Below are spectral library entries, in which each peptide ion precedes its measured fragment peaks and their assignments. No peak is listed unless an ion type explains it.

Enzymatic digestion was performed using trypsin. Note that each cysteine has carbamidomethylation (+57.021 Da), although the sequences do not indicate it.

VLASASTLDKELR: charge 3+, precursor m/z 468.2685
102.0553   35 = immonium E
131.0816   127 = internal AS-CO
141.0660   45 = internal AS-H2O
157.1334   126 = internal LA-CO
158.0924   45 = y1-NH3
159.0765   141 = internal AS
175.1190   243 = y1
185.1283   94 = internal LA
185.1647   999 = a2
213.1595   419 = b2
288.2027   260 = y2
417.2471   46 = y3
437.7536   63 = y7++
481.2681   165 = y8++
516.7872   133 = y9++
545.3411   191 = y4
551.2911   39 = y10-H2O++
560.3033   209 = y10++
586.8165   46 = y11-H2O++
595.8216   260 = y11++
652.3678   53 = y12++
660.3648   254 = y5
773.4479   191 = y6
874.5018   148 = y7
961.5325   211 = y8
1032.5717   111 = y9
1119.5978   77 = y10
Est. probability: 0.99